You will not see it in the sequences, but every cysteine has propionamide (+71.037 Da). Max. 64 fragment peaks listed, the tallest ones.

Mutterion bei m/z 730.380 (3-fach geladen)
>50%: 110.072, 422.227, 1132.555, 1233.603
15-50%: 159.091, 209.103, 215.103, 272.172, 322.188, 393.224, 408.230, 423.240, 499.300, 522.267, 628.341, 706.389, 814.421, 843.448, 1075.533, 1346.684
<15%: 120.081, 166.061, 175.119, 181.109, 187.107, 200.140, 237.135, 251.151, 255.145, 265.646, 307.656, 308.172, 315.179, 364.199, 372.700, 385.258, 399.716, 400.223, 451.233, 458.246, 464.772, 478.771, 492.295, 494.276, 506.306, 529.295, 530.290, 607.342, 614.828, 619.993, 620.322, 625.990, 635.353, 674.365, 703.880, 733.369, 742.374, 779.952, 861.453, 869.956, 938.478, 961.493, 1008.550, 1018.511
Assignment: VDVHAIAHLTGGGFWENIPR
Reliability: 0.99
Formula: C100H149N29O27
Intensity explained: 79%
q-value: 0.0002
Neutral mass: 2188.118 Da
Order taken from the database: V1-D2
Labelled peaks: 175.119 -> y1, 272.172 -> y2, 385.258 -> y3, 499.300 -> y4, 628.341 -> y5, 814.421 -> y6, 961.493 -> y7, 1018.511 -> y8, 1075.533 -> y9, 1132.555 -> y10, 1233.603 -> y11, 1346.684 -> y12, 742.374 -> y13 2+, 869.956 -> y16 2+, 938.478 -> y17 2+, 625.990 -> y17 3+, 215.103 -> b2, 451.233 -> b4, 522.267 -> b5, 635.353 -> b6, 706.389 -> b7, 843.448 -> b8, 422.227 -> b8 2+, 478.771 -> b9 2+, 529.295 -> b10 2+, 614.828 -> b13 2+, 255.145 -> y2-NH3, 733.369 -> y13-H2O 2+, 187.107 -> a2, 494.276 -> a5, 181.109 -> int. HA-CO, 209.103 -> int. HA, 237.135 -> int. VH, 251.151 -> int. HL, 308.172 -> int. VHA, 322.188 -> int. HAI, 393.224 -> int. HAIA, 110.072 -> immonium H, 120.081 -> immonium F, 159.091 -> immonium W

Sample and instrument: The proteins had been digested by trypsin. Measurements were performed with Q Exactive as the instrument.